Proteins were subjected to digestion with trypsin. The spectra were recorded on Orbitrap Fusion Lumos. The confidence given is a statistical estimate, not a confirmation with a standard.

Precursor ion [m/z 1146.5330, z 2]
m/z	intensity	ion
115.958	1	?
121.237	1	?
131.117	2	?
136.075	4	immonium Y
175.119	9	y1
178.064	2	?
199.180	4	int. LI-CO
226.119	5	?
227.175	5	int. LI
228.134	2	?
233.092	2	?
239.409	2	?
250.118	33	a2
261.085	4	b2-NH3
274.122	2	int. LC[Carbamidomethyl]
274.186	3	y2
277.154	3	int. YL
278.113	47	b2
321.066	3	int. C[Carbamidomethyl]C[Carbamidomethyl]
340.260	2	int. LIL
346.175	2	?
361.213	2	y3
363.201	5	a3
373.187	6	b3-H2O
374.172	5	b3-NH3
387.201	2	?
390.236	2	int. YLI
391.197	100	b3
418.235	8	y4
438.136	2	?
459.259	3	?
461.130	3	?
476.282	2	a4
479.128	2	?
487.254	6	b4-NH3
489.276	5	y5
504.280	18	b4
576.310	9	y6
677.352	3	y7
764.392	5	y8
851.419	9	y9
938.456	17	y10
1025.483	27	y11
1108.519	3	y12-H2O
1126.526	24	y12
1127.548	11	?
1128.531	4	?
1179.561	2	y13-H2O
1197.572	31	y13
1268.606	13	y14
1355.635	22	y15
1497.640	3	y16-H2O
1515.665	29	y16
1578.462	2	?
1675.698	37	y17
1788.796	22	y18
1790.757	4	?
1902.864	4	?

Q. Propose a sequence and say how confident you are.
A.
1) NYLILC[Carbamidomethyl]C[Carbamidomethyl]SAATSSSSTSAGSVR (near certain)

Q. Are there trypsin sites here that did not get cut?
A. It has none.

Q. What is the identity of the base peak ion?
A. mz=391.197; ion=b3; description=the first 3 residues (NYL), charge 1+